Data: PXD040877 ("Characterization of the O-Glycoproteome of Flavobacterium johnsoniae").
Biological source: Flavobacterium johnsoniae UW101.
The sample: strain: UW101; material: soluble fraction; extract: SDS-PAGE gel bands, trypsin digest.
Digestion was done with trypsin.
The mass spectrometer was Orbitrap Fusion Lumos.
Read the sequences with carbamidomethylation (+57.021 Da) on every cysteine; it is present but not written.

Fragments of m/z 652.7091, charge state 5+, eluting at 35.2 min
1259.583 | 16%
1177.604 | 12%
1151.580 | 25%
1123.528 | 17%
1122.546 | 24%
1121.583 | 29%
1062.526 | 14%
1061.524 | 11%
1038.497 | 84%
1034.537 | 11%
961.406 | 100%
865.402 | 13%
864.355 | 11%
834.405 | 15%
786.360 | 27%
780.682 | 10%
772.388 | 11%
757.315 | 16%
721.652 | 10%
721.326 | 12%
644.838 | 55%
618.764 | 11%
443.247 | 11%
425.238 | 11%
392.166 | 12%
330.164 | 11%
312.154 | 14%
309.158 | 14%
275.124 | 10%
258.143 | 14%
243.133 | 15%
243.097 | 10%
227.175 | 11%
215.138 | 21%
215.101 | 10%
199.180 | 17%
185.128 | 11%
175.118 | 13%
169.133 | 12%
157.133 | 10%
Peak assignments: 199.180 is internal-IL-CO | 215.138 is a2 | 227.175 is internal-IL | 243.133 is b2 | 258.143 is y2-H2O | 275.124 is internal-HH | 312.154 is b3-H2O | 330.164 is b3 | 425.238 is b4-H2O | 443.247 is b4 | 721.652 is y18^3 | 757.315 is y13^2 | 772.388 is b7-H2O | 786.360 is y20^3 | 864.355 is y8 | 961.406 is y9
Peptide call: IESILM(+15.99)SLPPHVQWVYDHHPEAGSDEEK (0.90)
PTMs: oxidation on M6 | Molecular formula: C145H215N37O47S | Calculated monoisotopic mass: 3258.5292 Da | Matched intensity: 41% | Bond coverage: 8 of 27 | Source protein: coproporphyrinogen oxidase (Fjoh_0950, A5FLD4) | Protein positions: 261-288 | Measured neutral mass: 3258.509 Da | Order not fixed by the main ion series: I1-E2, L5-L8, H11-V15, Y16-H19, E21-K28